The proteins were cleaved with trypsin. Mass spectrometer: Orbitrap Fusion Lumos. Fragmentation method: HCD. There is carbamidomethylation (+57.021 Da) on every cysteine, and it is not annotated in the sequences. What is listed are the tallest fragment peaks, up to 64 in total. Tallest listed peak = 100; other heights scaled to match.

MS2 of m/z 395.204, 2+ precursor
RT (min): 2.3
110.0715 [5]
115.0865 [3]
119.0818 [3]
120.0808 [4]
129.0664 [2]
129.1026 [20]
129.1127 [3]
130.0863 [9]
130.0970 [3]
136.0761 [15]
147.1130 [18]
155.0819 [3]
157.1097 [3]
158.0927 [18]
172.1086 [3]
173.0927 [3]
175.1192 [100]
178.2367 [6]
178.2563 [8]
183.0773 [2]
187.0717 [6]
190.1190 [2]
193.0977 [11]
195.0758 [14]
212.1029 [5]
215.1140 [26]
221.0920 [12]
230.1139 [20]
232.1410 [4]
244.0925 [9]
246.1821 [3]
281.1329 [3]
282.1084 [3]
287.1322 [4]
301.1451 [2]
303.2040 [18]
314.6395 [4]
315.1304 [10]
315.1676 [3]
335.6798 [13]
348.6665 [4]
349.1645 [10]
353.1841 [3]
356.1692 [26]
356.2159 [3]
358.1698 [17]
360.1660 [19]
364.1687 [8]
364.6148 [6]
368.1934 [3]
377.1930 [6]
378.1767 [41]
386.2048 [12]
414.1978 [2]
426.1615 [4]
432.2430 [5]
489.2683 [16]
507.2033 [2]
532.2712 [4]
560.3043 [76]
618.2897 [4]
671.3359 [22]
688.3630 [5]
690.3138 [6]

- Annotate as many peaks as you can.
  y(1)-H2O	129.10
y(1)-NH3	130.09
y(1)	147.11
b(2)-H2O	212.10
b(2)	230.11
internal GEG	244.09
y(2)	246.18
y(3)	303.20
internal AGEG	315.13
y(7)-H2O++	335.68
b(4)	358.17
parent-H2O++	386.20
y(4)	432.24
y(5)	489.27
y(6)	560.30
y(7)-NH3	671.34
y(7)	688.36

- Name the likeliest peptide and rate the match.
  TQAGEGVK (fairly high, 90%)

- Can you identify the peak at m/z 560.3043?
  mz=560.3043; ion=y(6); description=the last 6 residues (AGEGVK), charge 1+

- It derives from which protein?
  Anaerobic dimethyl sulfoxide reductase subunit C (Moth_1384, Q2RIP2), residues 99 to 106; the same sequence is also encoded elsewhere (other genes: 1).

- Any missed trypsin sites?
  Missed sites: 0.

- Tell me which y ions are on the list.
  y1, y2, y3, y4, y5, y6 and y7.